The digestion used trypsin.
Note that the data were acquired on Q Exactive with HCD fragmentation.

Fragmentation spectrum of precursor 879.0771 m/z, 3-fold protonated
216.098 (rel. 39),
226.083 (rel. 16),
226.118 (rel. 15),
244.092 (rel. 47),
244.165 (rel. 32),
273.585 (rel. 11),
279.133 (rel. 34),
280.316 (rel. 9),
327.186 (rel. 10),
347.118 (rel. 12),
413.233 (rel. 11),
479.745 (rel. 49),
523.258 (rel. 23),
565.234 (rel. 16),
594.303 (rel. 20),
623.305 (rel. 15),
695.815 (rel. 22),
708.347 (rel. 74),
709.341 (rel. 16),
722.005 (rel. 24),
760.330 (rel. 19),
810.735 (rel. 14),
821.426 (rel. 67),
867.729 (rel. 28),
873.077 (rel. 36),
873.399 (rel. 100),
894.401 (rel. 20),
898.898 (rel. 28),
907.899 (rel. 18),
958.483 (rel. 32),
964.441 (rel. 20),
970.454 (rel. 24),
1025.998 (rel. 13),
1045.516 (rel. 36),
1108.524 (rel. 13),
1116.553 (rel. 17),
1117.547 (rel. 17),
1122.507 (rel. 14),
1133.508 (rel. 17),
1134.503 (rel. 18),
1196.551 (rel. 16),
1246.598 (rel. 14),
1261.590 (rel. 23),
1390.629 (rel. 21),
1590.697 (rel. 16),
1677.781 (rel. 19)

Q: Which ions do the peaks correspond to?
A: {"873.40": "precursor-NH3+++", "708.35": "y6+", "821.43": "y7+", "479.75": "y8++", "244.09": "b2+", "216.10": "a2+", "873.08": "precursor-H2O+++", "1045.52": "y9+", "958.48": "y8+", "898.90": "b15-H2O++", "970.45": "b8+", "1261.59": "b10+", "523.26": "y9++", "695.82": "b11++", "1390.63": "b11+", "964.44": "b16++", "594.30": "y5+", "760.33": "b12++", "1134.50": "b9+ isotope", "907.90": "b15++", "1133.51": "b9+", "1117.55": "y10+ isotope", "1116.55": "y10+", "1590.70": "b13+", "226.08": "b2-H2O+", "1196.55": "y20++", "623.31": "y11++"}

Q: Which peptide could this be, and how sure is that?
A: NEIDDRNLYQEEASHLNSNFAR
P(correct): 99%

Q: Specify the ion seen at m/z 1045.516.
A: m/z 1045.516 represents y9+, namely the last 9 residues (SHLNSNFAR), charge 1+.